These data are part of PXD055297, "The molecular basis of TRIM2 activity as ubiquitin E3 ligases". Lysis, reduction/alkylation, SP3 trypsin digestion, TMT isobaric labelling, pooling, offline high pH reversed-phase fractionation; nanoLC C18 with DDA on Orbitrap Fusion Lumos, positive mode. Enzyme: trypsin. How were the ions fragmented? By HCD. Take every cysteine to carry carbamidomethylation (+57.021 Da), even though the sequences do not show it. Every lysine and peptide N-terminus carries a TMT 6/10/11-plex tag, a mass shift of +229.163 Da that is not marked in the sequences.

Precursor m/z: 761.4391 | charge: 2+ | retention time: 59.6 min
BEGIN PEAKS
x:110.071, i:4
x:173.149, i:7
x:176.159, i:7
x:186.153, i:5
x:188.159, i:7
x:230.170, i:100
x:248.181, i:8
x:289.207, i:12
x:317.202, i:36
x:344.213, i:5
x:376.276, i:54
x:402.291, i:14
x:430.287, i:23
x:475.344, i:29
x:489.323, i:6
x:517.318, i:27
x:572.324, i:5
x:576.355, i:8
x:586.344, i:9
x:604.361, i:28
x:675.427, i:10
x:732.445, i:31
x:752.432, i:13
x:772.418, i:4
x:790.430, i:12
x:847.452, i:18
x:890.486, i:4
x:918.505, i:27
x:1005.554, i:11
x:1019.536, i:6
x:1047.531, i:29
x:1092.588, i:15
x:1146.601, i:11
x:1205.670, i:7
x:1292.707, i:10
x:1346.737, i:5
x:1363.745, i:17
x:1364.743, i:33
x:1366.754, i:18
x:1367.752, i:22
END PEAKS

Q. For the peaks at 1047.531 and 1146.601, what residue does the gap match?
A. The match is valine (V): gap 99.070, residue mass 99.068.

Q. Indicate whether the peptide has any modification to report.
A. No modification to report.

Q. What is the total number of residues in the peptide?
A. The peptide has 10 residues.

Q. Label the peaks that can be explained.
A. 376.276 y1; 475.344 y2; 675.427 y4; 732.445 y5; 1005.554 y7; 1092.588 y8; 1205.670 y9; 317.202 b1; 430.287 b2; 517.318 b3; 790.430 b5; 847.452 b6; 1047.531 b8; 1146.601 b9; 586.344 b4-H2O; 772.418 b5-H2O; 289.207 a1; 402.291 a2; 489.323 a3; 1019.536 a8; 752.432 parent-H2O(2+); 230.170 cleaved tag

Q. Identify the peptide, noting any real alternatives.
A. SLSSWGAEVK
Confidence in the match: confident

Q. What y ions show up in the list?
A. y1, y2, y4, y5, y7, y8 and y9.

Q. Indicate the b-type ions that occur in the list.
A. b1, b2, b3, b5, b6, b8 and b9.

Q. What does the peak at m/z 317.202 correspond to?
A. The signal at m/z 317.202 is annotated b1: the first residue (S), charge 1+.

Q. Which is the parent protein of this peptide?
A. Poly [ADP-ribose] polymerase (Parp1, Q921K2, Mus musculus), residues 478 to 487.